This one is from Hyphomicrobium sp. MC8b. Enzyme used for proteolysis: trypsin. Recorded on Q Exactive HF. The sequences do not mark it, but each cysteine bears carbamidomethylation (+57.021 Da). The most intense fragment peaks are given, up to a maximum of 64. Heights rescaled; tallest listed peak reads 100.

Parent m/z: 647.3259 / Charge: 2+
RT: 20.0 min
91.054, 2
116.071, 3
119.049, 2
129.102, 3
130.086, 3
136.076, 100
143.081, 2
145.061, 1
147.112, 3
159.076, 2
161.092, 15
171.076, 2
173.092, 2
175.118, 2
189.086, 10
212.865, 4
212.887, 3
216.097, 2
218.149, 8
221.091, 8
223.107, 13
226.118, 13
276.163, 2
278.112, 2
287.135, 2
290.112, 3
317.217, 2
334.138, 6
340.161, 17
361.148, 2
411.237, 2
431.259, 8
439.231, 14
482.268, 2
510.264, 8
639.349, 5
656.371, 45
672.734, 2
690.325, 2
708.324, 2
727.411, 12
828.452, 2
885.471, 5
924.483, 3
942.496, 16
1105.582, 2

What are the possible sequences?
TSYGGTAPQNVAK
P(correct): 99%

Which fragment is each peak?
ion	m/z
y1-H2O	129.102
y1-NH3	130.086
Imm-Y	136.076
y1	147.112
internal GT	159.076
a2	161.092
b2-H2O	171.076
internal TA	173.092
b2	189.086
internal GGT	216.097
y2	218.149
internal YG	221.091
internal PQ	226.118
internal YGG	278.112
internal GGTA	287.135
y3	317.217
b3-H2O	334.138
internal PQN	340.161
y4	431.259
internal PQNV	439.231
internal PQNVA	510.264
y6-NH3	639.349
y6	656.371
y7	727.411
y8	828.452
y9	885.471
y10-H2O	924.483
y10	942.496

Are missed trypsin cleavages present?
Zero.

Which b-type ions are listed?
b2.

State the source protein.
Argininosuccinate lyase (argH, A0A1I7MTI2, Hyphomicrobium facile), residues 441 to 453.

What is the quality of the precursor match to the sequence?
Against the calculated m/z of 647.3253, the error is +0.9 ppm.